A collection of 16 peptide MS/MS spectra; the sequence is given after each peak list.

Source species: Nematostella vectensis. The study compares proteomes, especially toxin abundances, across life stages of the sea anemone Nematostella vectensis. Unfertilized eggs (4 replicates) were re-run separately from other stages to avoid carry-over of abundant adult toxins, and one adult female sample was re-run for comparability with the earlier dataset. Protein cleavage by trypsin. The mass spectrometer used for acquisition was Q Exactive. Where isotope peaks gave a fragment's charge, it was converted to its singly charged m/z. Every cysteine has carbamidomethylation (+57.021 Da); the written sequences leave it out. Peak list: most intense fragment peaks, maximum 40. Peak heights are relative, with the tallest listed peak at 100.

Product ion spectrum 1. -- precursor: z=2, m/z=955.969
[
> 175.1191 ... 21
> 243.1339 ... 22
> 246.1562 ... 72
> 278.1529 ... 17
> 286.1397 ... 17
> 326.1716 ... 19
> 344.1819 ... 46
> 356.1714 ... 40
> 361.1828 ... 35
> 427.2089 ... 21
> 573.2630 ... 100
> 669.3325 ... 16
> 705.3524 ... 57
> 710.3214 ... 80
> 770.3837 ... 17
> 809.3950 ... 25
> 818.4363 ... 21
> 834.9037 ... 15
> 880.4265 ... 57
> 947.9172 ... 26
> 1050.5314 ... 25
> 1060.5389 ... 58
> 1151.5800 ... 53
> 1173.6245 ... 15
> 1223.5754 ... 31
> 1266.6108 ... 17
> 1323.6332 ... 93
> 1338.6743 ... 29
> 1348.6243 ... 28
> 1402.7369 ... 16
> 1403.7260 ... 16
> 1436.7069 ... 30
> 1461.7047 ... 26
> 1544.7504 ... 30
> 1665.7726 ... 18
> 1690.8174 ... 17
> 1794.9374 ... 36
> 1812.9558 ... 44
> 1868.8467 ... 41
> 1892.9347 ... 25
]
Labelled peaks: 175.12 y1+, 246.16 y2+, 1050.53 y9+, 1266.61 b10+, 1323.63 b11+, 1436.71 b12+, 1665.77 b14+, 286.14 int. GLD, 326.17 int. PID
Shortlist:
- MYQPIDLLEYGLDNAR - strong, 90%

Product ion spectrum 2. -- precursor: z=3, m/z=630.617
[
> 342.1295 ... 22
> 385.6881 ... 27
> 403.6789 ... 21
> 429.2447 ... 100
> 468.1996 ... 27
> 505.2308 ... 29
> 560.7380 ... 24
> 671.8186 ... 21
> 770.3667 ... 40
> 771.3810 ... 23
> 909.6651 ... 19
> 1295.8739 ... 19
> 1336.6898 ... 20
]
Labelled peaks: 429.24 y4+, 770.37 y7+, 385.69 y7++, 403.68 b7++, 468.20 b8++, 560.74 b10++, 342.13 int. PED
Shortlist:
- HRPNEDGEGQPEDPGQK - strong, 90%

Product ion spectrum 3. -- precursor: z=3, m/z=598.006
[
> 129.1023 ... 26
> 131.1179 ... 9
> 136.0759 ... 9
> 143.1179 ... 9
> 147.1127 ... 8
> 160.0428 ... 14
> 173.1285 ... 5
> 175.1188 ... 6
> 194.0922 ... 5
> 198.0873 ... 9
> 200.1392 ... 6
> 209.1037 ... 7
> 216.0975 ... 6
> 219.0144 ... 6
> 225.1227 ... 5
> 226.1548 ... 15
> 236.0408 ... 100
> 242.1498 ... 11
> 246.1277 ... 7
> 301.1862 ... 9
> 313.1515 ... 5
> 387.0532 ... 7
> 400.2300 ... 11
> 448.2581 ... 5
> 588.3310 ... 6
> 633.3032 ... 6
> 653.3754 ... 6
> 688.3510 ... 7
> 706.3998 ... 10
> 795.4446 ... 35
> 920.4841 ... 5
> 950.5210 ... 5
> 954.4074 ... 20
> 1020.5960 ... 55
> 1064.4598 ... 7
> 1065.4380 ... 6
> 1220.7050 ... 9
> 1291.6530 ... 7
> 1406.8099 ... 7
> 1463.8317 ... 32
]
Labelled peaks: 175.12 y1+, 400.23 y4+, 795.44 y8+, 1020.60 y10+, 1220.71 y12+, 1406.81 y14+, 1463.83 y15+, 216.10 b3+, 198.09 b3-H2O+
Shortlist:
- ASGIGSVSIPKPNLAPGAR - strong, 90%

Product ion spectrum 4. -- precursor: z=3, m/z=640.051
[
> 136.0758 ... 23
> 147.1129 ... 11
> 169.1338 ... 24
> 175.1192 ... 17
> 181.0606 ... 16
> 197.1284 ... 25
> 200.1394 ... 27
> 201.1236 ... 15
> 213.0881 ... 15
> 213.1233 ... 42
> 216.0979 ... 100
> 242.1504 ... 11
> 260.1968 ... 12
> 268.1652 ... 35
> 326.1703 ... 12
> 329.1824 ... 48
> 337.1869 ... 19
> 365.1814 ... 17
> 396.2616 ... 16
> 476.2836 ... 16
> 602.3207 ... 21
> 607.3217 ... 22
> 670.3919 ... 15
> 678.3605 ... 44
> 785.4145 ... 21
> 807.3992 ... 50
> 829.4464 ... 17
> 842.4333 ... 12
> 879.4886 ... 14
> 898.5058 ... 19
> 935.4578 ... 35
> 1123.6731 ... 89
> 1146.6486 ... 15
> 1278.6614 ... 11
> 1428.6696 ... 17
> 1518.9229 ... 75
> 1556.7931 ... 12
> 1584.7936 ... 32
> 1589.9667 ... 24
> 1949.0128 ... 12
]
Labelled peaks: 147.11 y1+, 260.20 y2+, 1123.67 y11+, 1518.92 y15+, 1589.97 y16+, 216.10 b2+, 329.18 b3+, 1146.65 b12-NH3+, 268.17 int. APV, 326.17 int. LDP, 396.26 int. PVAK
Shortlist:
- SQLAPVAKPTGLDPVAILK - strong, 90%

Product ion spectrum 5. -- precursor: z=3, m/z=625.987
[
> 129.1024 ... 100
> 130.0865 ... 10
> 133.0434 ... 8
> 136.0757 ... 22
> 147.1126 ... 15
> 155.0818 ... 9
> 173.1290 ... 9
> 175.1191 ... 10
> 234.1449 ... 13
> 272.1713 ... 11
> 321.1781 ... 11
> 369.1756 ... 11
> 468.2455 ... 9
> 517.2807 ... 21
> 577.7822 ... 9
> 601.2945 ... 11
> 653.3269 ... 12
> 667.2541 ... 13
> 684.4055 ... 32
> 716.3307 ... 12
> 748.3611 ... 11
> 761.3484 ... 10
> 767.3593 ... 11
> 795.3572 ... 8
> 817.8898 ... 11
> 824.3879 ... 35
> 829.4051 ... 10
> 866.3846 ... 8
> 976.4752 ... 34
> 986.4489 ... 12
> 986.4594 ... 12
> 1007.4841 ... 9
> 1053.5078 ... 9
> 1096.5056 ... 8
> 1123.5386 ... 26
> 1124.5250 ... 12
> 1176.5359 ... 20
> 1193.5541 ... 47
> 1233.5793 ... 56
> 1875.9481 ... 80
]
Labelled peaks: 175.12 y1+, 761.35 y6+, 986.45 y8+, 817.89 y13++, 234.14 b4-NH3++, 1875.95 parent+, 136.08 immonium Y
Shortlist:
- KILEKYDPQQEEEAR - strong, 90%

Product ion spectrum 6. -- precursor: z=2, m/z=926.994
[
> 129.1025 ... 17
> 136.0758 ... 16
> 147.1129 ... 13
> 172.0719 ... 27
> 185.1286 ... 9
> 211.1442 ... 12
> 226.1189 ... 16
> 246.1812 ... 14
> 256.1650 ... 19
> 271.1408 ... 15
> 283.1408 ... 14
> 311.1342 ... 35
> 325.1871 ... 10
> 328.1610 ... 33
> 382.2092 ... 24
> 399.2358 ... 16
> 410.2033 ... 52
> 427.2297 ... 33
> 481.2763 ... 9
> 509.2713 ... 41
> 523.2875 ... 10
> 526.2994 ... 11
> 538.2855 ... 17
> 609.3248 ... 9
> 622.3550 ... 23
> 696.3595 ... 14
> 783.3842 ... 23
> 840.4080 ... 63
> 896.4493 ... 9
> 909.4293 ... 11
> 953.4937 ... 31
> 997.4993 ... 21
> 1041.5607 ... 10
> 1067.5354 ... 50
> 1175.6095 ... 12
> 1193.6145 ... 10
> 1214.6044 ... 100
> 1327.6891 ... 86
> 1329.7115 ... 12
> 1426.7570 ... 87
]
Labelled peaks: 147.11 y1+, 246.18 y2+, 538.29 y4+, 609.32 y5+, 696.36 y6+, 783.38 y7+, 840.41 y8+, 953.49 y9+, 1067.54 y10+, 1214.60 y11+, 1327.69 y12+, 1426.76 y13+, 172.07 b2+, 271.14 b3+, 328.16 b4+, 427.23 b5+, 526.30 b6+, 129.10 y1-H2O+, 311.13 b4-NH3+, 410.20 b5-NH3+, 509.27 b6-NH3+, 622.36 b7-NH3+, 399.24 a5+, 256.17 int. VGV, 136.08 immonium Y
Shortlist:
- GNVGVVLFNLGSSAYEVK - very strong, 98%

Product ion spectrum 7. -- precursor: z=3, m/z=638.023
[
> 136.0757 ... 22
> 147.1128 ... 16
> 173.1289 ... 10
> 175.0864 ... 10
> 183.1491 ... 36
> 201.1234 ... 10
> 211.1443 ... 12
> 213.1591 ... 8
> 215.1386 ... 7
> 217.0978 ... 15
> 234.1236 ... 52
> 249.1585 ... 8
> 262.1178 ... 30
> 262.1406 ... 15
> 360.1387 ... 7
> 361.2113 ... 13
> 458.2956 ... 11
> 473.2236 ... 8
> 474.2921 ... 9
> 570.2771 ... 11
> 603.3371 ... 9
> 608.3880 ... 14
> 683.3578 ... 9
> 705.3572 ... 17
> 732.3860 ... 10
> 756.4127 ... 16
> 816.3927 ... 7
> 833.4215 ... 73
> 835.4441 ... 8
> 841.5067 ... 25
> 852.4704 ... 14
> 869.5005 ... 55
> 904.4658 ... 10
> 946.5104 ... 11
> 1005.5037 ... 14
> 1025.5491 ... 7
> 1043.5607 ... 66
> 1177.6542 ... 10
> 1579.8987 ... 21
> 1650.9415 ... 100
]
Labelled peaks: 147.11 y1+, 262.14 y2+, 361.21 y3+, 474.29 y4+, 603.34 y5+, 732.39 y6+, 833.42 y7+, 946.51 y8+, 1043.56 y9+, 1579.90 y14+, 262.12 b2+, 756.41 b7+, 869.50 b8+, 1650.94 b15+, 816.39 y7-NH3+, 1025.55 y9-H2O+, 852.47 b8-NH3+, 234.12 a2+, 841.51 a8+, 183.15 int. PL-CO, 211.14 int. PL, 213.16 int. IV, 215.14 int. IT, 360.14 int. TEE, 473.22 int. ITEE, 570.28 int. PITEE, 683.36 int. PITEEI
Shortlist:
- NFAGRPLLPITEEIVDK - very strong, 99%

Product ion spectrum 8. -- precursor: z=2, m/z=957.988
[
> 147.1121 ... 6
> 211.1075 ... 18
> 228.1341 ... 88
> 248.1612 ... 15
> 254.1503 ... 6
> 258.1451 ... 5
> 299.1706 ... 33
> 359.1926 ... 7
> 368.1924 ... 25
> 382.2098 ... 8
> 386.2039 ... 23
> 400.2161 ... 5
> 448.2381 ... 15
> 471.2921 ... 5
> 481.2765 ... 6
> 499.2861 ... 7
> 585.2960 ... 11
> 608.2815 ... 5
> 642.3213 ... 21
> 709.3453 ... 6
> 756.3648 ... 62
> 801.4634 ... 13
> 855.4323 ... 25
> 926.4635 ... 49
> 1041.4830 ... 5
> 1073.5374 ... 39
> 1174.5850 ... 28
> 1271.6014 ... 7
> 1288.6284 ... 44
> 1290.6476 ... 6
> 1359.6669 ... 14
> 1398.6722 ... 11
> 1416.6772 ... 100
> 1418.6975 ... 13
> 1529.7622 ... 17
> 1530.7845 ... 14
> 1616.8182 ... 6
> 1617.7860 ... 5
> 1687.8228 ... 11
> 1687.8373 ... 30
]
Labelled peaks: 147.11 y1+, 248.16 y2+, 448.24 y4+, 585.30 y5+, 642.32 y6+, 756.36 y7+, 855.43 y8+, 926.46 y9+, 1073.54 y10+, 1174.59 y11+, 1288.63 y12+, 1359.67 y13+, 1416.68 y14+, 1529.76 y15+, 1616.82 y16+, 1687.84 y17+, 228.13 b2+, 299.17 b3+, 386.20 b4+, 499.29 b5+, 359.19 y3-H2O+, 1271.60 y12-NH3+, 1398.67 y14-H2O+, 211.11 b2-NH3+, 368.19 b4-H2O+, 481.28 b5-H2O+, 471.29 a5+, 258.15 int. SLG, 400.22 int. QASL
Shortlist:
- VQASLGANTFAVNGHAETK - very strong, 99%

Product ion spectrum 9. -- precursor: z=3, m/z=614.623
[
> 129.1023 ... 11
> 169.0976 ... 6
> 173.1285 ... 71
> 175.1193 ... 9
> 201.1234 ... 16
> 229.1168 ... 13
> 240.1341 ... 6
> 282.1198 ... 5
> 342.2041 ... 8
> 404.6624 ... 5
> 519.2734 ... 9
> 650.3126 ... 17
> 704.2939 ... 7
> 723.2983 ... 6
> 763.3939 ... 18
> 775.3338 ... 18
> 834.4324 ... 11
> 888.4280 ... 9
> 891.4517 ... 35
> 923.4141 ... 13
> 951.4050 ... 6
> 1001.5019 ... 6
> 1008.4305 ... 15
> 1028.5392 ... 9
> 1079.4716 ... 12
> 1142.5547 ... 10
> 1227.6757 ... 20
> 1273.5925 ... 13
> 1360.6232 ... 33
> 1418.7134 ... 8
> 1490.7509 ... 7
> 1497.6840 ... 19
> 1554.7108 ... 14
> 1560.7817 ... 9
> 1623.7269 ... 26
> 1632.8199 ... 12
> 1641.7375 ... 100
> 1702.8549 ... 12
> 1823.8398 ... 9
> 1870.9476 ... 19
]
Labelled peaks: 175.12 y1+, 519.27 y4+, 650.31 y5+, 763.39 y6+, 834.43 y7+, 891.45 y8+, 1142.55 y11+, 1273.59 y12+, 1360.62 y13+, 1497.68 y14+, 1554.71 y15+, 1641.74 y16+, 201.12 b2+, 951.41 b10+, 1008.43 b11+, 1079.47 b12+, 1623.73 y16-H2O+, 173.13 a2+, 923.41 a10+, 282.12 int. SGH
Shortlist:
- SISGHSMGGHGALMCALR - very strong, 99%

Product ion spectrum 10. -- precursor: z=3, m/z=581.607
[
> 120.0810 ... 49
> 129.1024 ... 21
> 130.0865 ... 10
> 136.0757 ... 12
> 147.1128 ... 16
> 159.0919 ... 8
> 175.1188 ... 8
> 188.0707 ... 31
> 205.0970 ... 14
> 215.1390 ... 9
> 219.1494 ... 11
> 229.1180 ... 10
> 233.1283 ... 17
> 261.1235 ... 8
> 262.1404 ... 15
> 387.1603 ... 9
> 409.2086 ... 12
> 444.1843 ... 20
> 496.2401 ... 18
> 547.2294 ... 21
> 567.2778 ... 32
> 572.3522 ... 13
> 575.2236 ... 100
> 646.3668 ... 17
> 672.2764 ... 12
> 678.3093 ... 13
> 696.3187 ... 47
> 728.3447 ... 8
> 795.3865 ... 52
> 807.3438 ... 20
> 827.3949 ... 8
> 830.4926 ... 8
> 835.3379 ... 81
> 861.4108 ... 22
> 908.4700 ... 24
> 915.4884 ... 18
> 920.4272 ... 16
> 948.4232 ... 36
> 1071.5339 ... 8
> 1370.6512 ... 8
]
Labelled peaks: 147.11 y1+, 262.14 y2+, 409.21 y3+, 496.24 y4+, 567.28 y5+, 696.32 y6+, 795.39 y7+, 908.47 y8+, 1071.53 y9+, 387.16 b3+, 444.18 b4+, 575.22 b5+, 672.28 b6+, 835.34 b7+, 948.42 b8+, 129.10 y1-H2O+, 130.09 y1-NH3+, 678.31 y6-H2O+, 547.23 a5+, 807.34 a7+, 920.43 a8+, 229.12 int. VE, 233.13 int. PY-CO, 261.12 int. PY, 120.08 immonium F, 136.08 immonium Y
Shortlist:
- RDDGMPYLVEASFDK - very strong, 99%

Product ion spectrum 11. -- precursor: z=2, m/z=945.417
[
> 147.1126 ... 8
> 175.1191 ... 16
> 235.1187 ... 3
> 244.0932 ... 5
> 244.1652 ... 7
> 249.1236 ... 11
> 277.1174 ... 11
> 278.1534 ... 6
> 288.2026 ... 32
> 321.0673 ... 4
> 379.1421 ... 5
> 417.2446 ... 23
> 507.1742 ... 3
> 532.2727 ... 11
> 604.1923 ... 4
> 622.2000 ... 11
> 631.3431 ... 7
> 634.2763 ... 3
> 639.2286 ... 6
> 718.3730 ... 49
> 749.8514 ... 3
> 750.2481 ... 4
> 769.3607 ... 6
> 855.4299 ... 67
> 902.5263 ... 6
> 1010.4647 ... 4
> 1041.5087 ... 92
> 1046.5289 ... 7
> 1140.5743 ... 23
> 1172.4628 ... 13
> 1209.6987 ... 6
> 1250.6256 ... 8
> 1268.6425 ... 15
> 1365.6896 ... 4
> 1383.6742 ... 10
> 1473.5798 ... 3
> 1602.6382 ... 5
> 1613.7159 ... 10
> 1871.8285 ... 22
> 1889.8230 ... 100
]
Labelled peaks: 175.12 y1+, 288.20 y2+, 417.24 y3+, 532.27 y4+, 631.34 y5+, 718.37 y6+, 855.43 y7+, 1041.51 y8+, 1140.57 y9+, 1268.64 y10+, 1383.67 y11+, 749.85 y12++, 1613.72 y13+, 277.12 b2+, 507.17 b4+, 622.20 b5+, 750.25 b6+, 1172.46 b9+, 1473.58 b12+, 1602.64 b13+, 1250.63 y10-H2O+, 604.19 b5-H2O+, 249.12 a2+, 1889.82 parent+, 244.09 int. DQ
Shortlist:
- FEDDDQVWHSVDEIR - very strong, 99%

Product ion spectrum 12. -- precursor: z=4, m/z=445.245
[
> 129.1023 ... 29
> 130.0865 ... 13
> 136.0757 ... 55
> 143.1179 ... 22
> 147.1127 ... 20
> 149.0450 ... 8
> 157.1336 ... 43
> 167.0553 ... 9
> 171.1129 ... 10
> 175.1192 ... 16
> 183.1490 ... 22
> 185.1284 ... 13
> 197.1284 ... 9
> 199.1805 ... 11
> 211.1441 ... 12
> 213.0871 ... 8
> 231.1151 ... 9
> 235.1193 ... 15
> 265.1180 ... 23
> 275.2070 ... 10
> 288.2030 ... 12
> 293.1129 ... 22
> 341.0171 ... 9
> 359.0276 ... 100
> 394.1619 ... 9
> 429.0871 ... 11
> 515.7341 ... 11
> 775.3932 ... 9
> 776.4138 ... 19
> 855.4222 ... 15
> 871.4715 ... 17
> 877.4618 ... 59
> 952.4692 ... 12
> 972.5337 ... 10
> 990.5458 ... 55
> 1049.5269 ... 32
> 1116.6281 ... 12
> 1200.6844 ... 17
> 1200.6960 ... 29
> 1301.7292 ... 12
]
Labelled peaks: 147.11 y1+, 275.21 y2+, 776.41 y6+, 877.46 y7+, 990.55 y8+, 1200.68 y10+, 1301.73 y11+, 185.13 b2+, 129.10 y1-H2O+, 130.09 y1-NH3+, 972.53 y8-H2O+, 157.13 a2+, 394.16 int. YET, 136.08 immonium Y
Shortlist:
- AIYETPIITEDKEKK - very strong, 99%

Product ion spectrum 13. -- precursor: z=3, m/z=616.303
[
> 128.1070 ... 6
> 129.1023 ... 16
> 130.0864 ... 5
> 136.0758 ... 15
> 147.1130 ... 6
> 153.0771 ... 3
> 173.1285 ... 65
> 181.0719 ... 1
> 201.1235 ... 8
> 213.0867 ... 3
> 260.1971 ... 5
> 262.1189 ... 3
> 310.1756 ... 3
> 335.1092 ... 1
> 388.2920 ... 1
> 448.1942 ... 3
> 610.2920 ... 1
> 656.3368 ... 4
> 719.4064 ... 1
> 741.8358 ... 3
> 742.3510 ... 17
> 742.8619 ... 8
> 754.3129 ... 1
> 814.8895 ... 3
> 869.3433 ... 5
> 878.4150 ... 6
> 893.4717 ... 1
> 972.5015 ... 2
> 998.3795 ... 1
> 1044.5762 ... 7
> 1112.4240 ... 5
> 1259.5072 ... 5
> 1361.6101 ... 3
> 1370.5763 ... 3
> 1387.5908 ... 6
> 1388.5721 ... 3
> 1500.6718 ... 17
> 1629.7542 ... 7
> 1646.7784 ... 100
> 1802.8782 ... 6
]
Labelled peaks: 147.11 y1+, 260.20 y2+, 388.29 y3+, 893.47 y7+, 656.34 y10++, 1646.78 y13+, 201.12 b2+, 129.10 y1-H2O+, 130.09 y1-NH3+, 1629.75 y13-NH3+, 814.89 y13-H2O++, 173.13 a2+, 262.12 int. NF, 136.08 immonium Y
Shortlist:
- SIYGDRFDDENFKLK - very strong, 99%

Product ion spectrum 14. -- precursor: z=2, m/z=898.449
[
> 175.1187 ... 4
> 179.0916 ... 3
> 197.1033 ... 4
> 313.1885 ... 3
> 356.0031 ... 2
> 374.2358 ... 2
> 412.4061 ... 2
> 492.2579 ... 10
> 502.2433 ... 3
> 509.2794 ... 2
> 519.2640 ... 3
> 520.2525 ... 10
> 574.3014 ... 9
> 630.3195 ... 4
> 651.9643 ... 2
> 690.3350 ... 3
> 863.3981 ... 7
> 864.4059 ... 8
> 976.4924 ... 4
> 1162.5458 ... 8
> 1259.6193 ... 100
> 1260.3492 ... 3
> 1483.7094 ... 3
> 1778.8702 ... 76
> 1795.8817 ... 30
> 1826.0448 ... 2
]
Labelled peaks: 175.12 y1+, 863.40 y8+, 976.49 y9+, 1162.55 y10+, 1259.62 y11+, 630.32 y11++, 1483.71 y13+, 313.19 b3+, 690.34 y12-NH3++, 519.26 b5-H2O+, 520.25 b5-NH3+, 1795.88 parent+, 864.41 y8+ M+1
Shortlist:
- QALSHPWICGGEALTR - strong, 90%

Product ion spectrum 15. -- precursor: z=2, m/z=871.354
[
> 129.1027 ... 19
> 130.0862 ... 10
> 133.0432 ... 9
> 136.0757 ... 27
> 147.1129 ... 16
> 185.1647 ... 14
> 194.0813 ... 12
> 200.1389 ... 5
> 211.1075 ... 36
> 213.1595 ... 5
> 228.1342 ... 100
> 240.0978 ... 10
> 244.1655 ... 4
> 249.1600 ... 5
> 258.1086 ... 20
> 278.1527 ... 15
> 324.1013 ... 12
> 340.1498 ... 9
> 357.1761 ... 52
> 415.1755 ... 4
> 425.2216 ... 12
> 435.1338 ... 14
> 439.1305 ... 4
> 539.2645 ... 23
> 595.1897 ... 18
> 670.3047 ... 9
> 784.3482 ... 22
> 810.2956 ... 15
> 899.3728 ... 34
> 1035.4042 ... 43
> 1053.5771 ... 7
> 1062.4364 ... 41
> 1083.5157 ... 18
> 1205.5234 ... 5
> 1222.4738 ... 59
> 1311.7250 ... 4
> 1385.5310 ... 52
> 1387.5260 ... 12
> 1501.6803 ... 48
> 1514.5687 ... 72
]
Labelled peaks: 147.11 y1+, 278.15 y2+, 425.22 y3+, 539.26 y4+, 670.30 y5+, 784.35 y6+, 899.37 y7+, 1062.44 y8+, 1222.47 y9+, 1385.53 y10+, 1514.57 y11+, 228.13 b2+, 357.18 b3+, 129.10 y1-H2O+, 130.09 y1-NH3+, 211.11 b2-NH3+, 340.15 b3-NH3+, 200.14 a2+, 240.10 int. QE-H2O, 258.11 int. QE, 324.10 int. YC, 439.13 int. CYD, 133.04 immonium C(cam), 136.08 immonium Y
Shortlist:
- VQEYCYDNMNFMK - very strong, 99%

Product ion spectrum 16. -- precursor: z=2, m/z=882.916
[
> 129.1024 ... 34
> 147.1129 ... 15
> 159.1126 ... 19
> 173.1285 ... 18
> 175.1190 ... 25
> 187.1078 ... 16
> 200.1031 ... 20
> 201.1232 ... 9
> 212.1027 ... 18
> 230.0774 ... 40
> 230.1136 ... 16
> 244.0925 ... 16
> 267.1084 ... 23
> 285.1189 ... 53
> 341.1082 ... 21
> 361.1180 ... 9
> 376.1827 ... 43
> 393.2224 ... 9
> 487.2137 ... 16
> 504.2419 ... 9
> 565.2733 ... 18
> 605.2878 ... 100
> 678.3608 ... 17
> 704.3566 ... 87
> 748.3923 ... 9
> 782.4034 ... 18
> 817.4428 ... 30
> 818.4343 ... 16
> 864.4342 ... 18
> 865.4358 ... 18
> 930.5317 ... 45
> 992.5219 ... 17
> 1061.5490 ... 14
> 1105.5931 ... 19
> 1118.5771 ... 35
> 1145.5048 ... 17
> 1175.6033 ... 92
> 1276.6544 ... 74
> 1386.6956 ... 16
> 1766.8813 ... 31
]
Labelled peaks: 147.11 y1+, 376.18 y4+, 504.24 y5+, 605.29 y6+, 704.36 y7+, 817.44 y8+, 930.53 y9+, 1118.58 y11+, 1175.60 y12+, 1276.65 y13+, 230.08 b3+, 361.12 b4+, 129.10 y1-H2O+, 487.21 y5-NH3+, 1386.70 y14-H2O+, 173.13 int. VT-CO, 201.12 int. VT, 212.10 int. QT-H2O, 230.11 int. QT
Shortlist:
- GDGMQTGGMLIVTQGGDK - very strong, 99%